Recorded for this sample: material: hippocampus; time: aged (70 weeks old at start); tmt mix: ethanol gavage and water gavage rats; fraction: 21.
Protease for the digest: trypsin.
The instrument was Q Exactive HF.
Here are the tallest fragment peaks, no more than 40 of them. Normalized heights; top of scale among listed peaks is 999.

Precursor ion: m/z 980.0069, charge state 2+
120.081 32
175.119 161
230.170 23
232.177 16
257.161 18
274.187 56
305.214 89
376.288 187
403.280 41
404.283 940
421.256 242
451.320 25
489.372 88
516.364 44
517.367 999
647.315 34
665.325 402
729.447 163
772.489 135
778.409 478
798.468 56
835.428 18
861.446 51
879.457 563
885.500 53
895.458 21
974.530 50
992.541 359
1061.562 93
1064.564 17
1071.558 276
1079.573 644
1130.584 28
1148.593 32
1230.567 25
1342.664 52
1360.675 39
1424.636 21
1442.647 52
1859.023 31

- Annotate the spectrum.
  y1 at 175.119, y2 at 274.187, y3 at 421.256, y5 at 665.325, y6 at 778.409, y7 at 879.457, y8 at 992.541, y9 at 1079.573, y10 at 1230.567, y12 at 1442.647, b1 at 404.283, b2 at 517.367, b4 at 729.447, y2-NH3 at 257.161, y5-H2O at 647.315, y7-H2O at 861.446, y8-H2O at 974.530, y9-H2O at 1061.562, y12-H2O at 1424.636, a1 at 376.288, a2 at 489.372, imm. F at 120.081, cleaved tag at 305.214

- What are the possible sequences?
  1) (+304.21)-VIPDC(+47.98)SLTLEDFVR	high

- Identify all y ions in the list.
  y1, y2, y3, y5, y6, y7, y8, y9, y10 and y12.

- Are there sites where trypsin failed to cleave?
  Zero.